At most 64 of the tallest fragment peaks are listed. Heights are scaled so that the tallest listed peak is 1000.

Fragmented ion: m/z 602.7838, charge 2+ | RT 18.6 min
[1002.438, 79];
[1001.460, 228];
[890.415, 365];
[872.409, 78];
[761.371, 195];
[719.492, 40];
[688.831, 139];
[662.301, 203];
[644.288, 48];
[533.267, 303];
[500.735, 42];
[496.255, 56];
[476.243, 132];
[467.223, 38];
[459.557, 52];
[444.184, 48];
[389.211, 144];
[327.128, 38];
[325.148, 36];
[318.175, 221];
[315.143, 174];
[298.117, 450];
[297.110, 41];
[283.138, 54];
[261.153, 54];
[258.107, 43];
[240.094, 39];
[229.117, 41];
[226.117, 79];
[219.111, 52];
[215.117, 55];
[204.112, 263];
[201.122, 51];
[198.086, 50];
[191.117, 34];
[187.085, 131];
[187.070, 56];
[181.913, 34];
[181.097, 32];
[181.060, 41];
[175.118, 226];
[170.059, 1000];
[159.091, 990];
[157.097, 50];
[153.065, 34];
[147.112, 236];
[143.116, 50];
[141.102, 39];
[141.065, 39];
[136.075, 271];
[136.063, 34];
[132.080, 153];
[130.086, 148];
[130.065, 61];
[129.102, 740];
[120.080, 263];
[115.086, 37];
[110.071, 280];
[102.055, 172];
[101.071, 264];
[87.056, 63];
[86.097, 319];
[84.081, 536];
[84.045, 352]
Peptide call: WQEVEGSAGNK (confident)
Modifications: none | Calculated mass: 1203.5520 Da | Error: +0.9 ppm | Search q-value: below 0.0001 | Source protein: Translocon Sec61/SecY plug domain-containing protein (PTTT1_LOCUS49329, A0A8J9TY74) | Residues whose order the peaks leave open: W1-Q2
Annotation:
- 84.05: immonium E-H2O
- 84.08: immonium K-NH3
- 87.06: immonium N
- 101.07: immonium Q
- 102.06: immonium E
- 129.10: y(1)-H2O
- 130.09: y(1)-NH3
- 147.11: y(1)
- 159.09: immonium W
- 261.15: y(2)
- 298.12: b(2)-NH3
- 315.14: b(2)
- 318.18: y(3)
- 389.21: y(4)
- 444.18: b(3)
- 476.24: y(5)
- 500.74: y(10)-H2O++
- 533.27: y(6)
- 662.30: y(7)
- 761.37: y(8)
- 872.41: y(9)-H2O
- 890.42: y(9)

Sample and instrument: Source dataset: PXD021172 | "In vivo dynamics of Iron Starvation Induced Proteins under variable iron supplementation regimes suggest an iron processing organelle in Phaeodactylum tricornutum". The sample under study is from Phaeodactylum tricornutum. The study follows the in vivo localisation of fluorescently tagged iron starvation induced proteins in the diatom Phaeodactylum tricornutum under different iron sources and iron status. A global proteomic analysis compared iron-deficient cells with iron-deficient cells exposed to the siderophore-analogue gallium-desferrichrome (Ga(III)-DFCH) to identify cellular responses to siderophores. Sample details: material: cells. The enzyme used for digestion was trypsin. The experiment used Q Exactive Plus as its mass spectrometer.